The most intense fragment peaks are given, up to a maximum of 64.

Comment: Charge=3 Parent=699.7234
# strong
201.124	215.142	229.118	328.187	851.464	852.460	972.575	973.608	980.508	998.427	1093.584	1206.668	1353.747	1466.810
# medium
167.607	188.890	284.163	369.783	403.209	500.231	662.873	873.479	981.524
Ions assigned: 201.124: a2, 229.118: b2, 500.231: b5-H2O, 851.464: y7, 852.460: y7 isotope, 873.479: b8-H2O, 980.508: y8, 1093.584: y9, 1206.668: y10, 1353.747: y11, 1466.810: y12
Suggested sequence: IDTSTLLFILENYADLKK
Match confidence: high, 90%
Runners-up: none
Modifications: none; Calculated mass: 2096.1405 Da; Intensity explained: 59%; Bonds covered: 7 of 17; Neutral mass: 2096.148 Da; Residues the ladder does not order: I1-D2, T3-L6, N12-K18

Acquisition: Proteins were digested with trypsin. How were the ions fragmented? By HCD.